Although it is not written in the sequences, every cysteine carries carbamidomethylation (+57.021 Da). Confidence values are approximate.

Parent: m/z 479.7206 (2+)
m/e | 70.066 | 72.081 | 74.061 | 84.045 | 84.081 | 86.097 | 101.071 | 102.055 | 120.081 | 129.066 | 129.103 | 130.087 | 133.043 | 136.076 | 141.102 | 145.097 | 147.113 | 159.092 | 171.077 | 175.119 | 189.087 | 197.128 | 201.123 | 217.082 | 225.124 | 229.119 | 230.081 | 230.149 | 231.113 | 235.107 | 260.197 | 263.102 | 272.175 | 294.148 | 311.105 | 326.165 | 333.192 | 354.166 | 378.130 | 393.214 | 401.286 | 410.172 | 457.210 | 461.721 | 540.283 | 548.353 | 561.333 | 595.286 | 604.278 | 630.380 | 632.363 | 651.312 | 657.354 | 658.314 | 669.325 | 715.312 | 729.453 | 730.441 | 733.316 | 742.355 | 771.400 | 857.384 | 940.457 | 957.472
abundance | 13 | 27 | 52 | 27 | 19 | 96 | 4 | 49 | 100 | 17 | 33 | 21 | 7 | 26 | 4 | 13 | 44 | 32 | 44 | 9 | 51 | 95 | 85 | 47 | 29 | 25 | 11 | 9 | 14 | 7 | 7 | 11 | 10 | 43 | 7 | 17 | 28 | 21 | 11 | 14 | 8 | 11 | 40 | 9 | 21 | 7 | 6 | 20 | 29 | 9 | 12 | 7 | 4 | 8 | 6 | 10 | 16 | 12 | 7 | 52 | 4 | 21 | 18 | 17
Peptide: TDFDFWK
ID confidence: 99%
Modifications: none
Theoretical neutral mass: 957.4232 Da
Mass error: +3.6 ppm
Explained intensity: 35%
Bonds covered: 5 of 6
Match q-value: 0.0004
From protein: Glucose-6-phosphate/phosphate translocator 1, chloroplastic (GPT1, Q9M5A9)
Protein positions: 154-160
Neutral mass: 957.427 Da
Stretches of unproven order: D4-F5
Matched peaks: {"imm(F)": 120.081, "y(5)+": 742.355, "a(1)+": 74.061, "a(2)+": 189.087, "b(2)+": 217.082, "y(1)+": 147.113, "y(1)-H2O+": 129.103, "imm(W)": 159.092, "y(2)+": 333.192, "y(1)-NH3+": 130.087, "y(6)+": 857.384, "y(4)+": 595.286, "imm(K-NH3)": 84.081, "internal FDF": 410.172, "internal DFD": 378.130}

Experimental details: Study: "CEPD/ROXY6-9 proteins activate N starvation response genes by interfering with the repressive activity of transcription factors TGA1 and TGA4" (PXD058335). Taxonomy: Arabidopsis thaliana. Sample details: strain: Col-0; material: root; treatment: biotin 150 µM, 1 h; extract: streptavidin pull-down of biotinylated proteins. The proteins were cleaved with trypsin. The spectra were recorded on Q Exactive HF. The software merged each recognised isotope cluster into one peak at charge 1.